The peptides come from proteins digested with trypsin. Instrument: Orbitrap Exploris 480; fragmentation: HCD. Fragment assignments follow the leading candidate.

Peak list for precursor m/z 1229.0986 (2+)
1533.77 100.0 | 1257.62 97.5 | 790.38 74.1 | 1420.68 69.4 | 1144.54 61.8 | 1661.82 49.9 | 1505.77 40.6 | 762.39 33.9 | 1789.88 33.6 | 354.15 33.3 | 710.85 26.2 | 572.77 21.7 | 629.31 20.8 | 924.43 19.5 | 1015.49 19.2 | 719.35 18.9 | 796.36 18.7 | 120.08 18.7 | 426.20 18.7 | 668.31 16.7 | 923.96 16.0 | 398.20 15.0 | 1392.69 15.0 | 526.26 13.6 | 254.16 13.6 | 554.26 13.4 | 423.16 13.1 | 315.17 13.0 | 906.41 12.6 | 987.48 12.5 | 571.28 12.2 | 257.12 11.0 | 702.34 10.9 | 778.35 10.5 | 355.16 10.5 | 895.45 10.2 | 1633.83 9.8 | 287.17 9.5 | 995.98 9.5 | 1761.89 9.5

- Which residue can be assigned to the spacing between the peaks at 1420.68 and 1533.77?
  The gap equals 113.09 and corresponds to leucine or isoleucine (L/I), which has a residue mass of 113.08.

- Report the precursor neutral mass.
  With 1.00728 as the proton mass, (m/z − 1.00728) × 2 = 2456.183 Da.

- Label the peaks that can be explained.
  - b13, 1533.77
- b11, 1257.62
- b7, 790.38
- b12, 1420.68
- b10, 1144.54
- b14, 1661.82
- a13, 1505.77
- a7, 762.39
- b15, 1789.88
- y3, 354.15
- b12 2+, 710.85
- b11 2+, 629.31
- y9, 924.43
- b9, 1015.49
- b6, 719.35
- y8, 796.36
- imm(F), 120.08
- int APQE, 426.20
- y7, 668.31
- b16 2+, 923.96
- a12, 1392.69
- b2, 254.16
- int GSGI, 315.17
- y9-H2O, 906.41
- b18-NH3 2+, 987.48
- int QQ, 257.12
- b12-NH3 2+, 702.34
- y8-H2O, 778.35
- int PQE, 355.16
- b15 2+, 895.45
- a14, 1633.83
- b18 2+, 995.98
- a15, 1761.89

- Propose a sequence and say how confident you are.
  RPSYTNAPQEIYIQQGSGIFGM
Match confidence: near certain
Could also be: none in contention

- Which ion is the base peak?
  Assignment for m/z 1533.77: b13, i.e. the first 13 residues (RPSYTNAPQEIYI), charge 1+.